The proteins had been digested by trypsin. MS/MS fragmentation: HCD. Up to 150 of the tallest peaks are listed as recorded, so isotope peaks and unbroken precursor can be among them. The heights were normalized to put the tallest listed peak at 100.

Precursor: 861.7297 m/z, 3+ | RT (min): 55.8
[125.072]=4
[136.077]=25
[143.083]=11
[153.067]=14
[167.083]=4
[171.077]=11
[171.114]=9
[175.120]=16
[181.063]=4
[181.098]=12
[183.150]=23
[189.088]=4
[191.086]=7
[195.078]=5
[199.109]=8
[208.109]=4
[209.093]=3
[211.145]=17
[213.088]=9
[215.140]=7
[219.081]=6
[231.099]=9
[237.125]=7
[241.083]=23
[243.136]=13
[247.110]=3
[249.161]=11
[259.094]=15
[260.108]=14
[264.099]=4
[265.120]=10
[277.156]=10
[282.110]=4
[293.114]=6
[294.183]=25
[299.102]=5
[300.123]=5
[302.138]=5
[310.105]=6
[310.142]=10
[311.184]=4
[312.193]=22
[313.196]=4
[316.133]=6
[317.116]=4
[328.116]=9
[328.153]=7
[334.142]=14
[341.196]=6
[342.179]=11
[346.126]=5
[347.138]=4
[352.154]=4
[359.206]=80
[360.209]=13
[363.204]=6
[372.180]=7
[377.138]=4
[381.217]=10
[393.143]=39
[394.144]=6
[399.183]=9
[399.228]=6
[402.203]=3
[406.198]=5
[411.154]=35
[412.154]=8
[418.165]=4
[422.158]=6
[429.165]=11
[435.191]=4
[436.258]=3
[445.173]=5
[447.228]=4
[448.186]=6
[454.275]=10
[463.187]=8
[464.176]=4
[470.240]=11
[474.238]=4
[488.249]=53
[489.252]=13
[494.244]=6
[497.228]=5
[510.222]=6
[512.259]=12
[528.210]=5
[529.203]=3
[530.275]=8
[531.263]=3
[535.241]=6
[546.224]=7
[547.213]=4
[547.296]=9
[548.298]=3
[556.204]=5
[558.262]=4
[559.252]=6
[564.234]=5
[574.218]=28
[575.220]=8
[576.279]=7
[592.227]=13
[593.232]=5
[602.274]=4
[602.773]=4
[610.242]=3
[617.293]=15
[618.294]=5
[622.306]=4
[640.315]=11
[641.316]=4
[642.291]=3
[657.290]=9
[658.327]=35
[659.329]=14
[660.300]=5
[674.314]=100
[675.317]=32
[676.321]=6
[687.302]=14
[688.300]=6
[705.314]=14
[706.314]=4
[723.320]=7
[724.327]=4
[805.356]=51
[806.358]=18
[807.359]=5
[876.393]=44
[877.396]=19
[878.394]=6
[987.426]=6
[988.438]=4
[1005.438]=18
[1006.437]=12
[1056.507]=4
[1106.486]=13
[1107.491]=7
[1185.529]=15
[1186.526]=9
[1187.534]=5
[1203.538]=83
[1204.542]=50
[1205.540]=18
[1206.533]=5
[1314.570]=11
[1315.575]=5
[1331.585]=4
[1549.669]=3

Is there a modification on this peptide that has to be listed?
No, nothing to report.

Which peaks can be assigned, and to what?
y1 +R 175.120; y3 +PS 359.206; y4 +E 488.249; y5 +E 617.293; y6 +G 674.314; y7 +M 805.356; y8 +A 876.393; y9 +E 1005.438; y10 +T 1106.486; y11 +P 1203.538; y11++ 602.274; y14 +SMQ 1549.669; b2 +EE 259.094; b3 +S 346.126; b5 +TY 610.242; b6 +L 723.320; y3-H2O 341.196; y3-NH3 342.179; y4-H2O 470.240; y6-NH3 657.290; y9-H2O 987.426; y11-H2O 1185.529; y12-NH3 1314.570; b2-H2O 241.083; b3-H2O 328.116; b4-H2O 429.165; b5-H2O 592.227; b6-H2O 705.314; a2 231.099; int(ST-H2O) 171.077; int(PT-CO) 171.114; int(PT-H2O) 181.098; int(LP-CO) 183.150; int(ST) 189.088; int(SM-CO) 191.086; int(PT) 199.109; int(LP) 211.145; int(LT) 215.140; int(SM) 219.081; int(TY-CO) 237.125; int(TY-H2O) 247.110; int(YL-CO) 249.161; int(MQ) 260.108; int(TY) 265.120; int(YL) 277.156; int(PLT-H2O) 294.183; int(TEA) 302.138; int(PTE-H2O) 310.142; int(PLT) 312.193; int(PTE) 328.153; int(STY-H2O) 334.142; int(SMQ) 347.138; int(STY) 352.154; int(PLTS) 399.228; int(TSMQ) 448.186; int(PLTSMQ) 658.327; Imm-Y 136.077; int(PLT) iso1 313.196; y3 iso1 360.209; y4 iso1 489.252; b5-H2O iso1 593.232; y11++ iso1 602.773; y5 iso1 618.294; int(PLTSMQ) iso1 659.329; y6 iso1 675.317; y6 iso2 676.321; b6-H2O iso1 706.314; b6 iso1 724.327; y7 iso1 806.358; y7 iso2 807.359; y8 iso1 877.396; y8 iso2 878.394; y9-H2O iso1 988.438; y9 iso1 1006.437; y10 iso1 1107.491; y11-H2O iso1 1186.526; y11-H2O iso2 1187.534; y11 iso1 1204.542; y11 iso2 1205.540; y12-NH3 iso1 1315.575

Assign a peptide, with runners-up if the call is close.
EESTYLPLTSMQPTEAMGEEPSR - high

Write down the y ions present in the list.
y1, y3, y4, y5, y6, y7, y8, y9, y10, y11 and y14.